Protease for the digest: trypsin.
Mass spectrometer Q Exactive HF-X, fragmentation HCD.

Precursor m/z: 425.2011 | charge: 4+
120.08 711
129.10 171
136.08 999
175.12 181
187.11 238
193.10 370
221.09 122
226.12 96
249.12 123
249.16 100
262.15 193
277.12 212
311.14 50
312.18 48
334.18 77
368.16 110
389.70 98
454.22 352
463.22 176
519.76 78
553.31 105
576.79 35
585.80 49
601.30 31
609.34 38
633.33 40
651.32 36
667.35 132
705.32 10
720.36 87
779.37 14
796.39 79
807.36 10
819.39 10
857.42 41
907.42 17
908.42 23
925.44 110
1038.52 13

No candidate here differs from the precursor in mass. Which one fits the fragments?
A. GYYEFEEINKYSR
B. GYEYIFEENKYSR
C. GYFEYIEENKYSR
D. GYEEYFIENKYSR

Choose C, GYFEYIEENKYSR. How many b and y ions does each candidate match? 8 for A, 9 for B, 13 for C and 7 for D.

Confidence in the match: high
Ions assigned: 120.08 [immonium F], 136.08 [immonium Y], 175.12 [y1], 193.10 [a2], 221.09 [b2], 249.12 [int(FE-CO)], 262.15 [y2], 277.12 [int(FE)], 311.14 [int(YF)], 334.18 [y5++], 368.16 [b3], 389.70 [y6-H2O++], 454.22 [y7-H2O++], 463.22 [y7++], 519.76 [y8++], 553.31 [y4], 601.30 [y9++], 667.35 [y5], 779.37 [y6-NH3], 796.39 [y6], 907.42 [y7-H2O], 908.42 [y7-NH3], 925.44 [y7], 1038.52 [y8]